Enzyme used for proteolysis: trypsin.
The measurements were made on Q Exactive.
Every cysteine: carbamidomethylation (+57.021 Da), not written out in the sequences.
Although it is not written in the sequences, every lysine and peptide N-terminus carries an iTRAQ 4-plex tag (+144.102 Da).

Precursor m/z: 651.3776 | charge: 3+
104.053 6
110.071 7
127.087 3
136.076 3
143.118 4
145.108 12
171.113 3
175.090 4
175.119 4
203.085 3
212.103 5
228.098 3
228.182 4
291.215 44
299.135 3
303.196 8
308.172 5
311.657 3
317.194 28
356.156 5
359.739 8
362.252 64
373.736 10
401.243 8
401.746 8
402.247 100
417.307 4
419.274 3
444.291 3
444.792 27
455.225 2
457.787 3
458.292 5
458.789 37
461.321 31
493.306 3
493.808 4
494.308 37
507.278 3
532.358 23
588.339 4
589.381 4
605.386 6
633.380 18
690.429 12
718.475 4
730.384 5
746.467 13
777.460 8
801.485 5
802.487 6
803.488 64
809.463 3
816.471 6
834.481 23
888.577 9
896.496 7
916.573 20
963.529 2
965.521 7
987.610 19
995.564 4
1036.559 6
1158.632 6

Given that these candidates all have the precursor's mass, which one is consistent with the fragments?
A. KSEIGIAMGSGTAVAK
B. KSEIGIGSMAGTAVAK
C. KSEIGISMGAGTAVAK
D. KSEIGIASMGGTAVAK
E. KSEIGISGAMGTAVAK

Answer: A (KSEIGIAMGSGTAVAK).

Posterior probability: 99%
Fragment ions:
| m/z | ion |
|---|---|
| 291.22 | y1 +K |
| 362.25 | y2 +A |
| 461.32 | y3 +V |
| 532.36 | y4 +A |
| 690.43 | y6 +GT |
| 777.46 | y7 +S |
| 834.48 | y8 +G |
| 965.52 | y9 +M |
| 1036.56 | y10 +A |
| 417.31 | b1 +K |
| 633.38 | b3 +SE |
| 317.19 | b3^2 |
| 746.47 | b4 +I |
| 373.74 | b4^2 |
| 803.49 | b5 +G |
| 402.25 | b5^2 |
| 916.57 | b6 +I |
| 458.79 | b6^2 |
| 987.61 | b7 +A |
| 494.31 | b7^2 |
| 588.34 | b9^2 +MG |
| 444.29 | y3-NH3 |
| 816.47 | y8-H2O |
| 605.39 | a3 |
| 718.48 | a4 |
| 888.58 | a6 |
| 143.12 | int IG-CO |
| 171.11 | int IG |
| 175.09 | int AM-CO |
| 203.09 | int AM |
| 104.05 | Imm-M |
| 145.11 | whole tag |